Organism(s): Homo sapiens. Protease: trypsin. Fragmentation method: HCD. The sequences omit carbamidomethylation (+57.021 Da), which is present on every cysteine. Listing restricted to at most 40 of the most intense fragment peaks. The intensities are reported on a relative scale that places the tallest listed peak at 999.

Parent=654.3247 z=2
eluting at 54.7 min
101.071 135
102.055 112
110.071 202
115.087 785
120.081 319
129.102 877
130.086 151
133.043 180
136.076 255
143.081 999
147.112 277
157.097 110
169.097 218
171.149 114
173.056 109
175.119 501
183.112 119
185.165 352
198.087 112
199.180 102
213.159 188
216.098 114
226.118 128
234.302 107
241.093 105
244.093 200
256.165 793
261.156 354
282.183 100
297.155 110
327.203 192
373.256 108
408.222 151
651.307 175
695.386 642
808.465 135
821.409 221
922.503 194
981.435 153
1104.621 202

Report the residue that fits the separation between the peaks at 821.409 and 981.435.
Observed 160.026, residue mass 160.031, matched to cysteine (C) with carbamidomethylation.

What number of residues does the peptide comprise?
Residue count: 11.

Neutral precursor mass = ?
Take the m/z, subtract 1.00728, multiply what remains by 2, and you get 1306.635 Da.

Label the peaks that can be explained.
147.112: y1, 261.156: y2, 408.222: y3, 651.307: y5, 821.409: y7, 981.435: y8, 143.081: b1, 256.165: b2, 327.203: b3, 129.102: y1-H2O, 130.086: y1-NH3, 115.087: a1, 216.098: int(NE-CO), 244.093: int(NE), 102.055: immonium E, 120.081: immonium F, 133.043: immonium C(cam)

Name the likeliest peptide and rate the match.
1) [Carbamyl]-VLACGLNEFNK, probability 99%

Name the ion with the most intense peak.
The ion b1 gives the peak at m/z 143.081; it corresponds to the first residue (V), charge 1+.

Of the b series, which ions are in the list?
b1, b2 and b3.

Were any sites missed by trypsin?
Count: 0.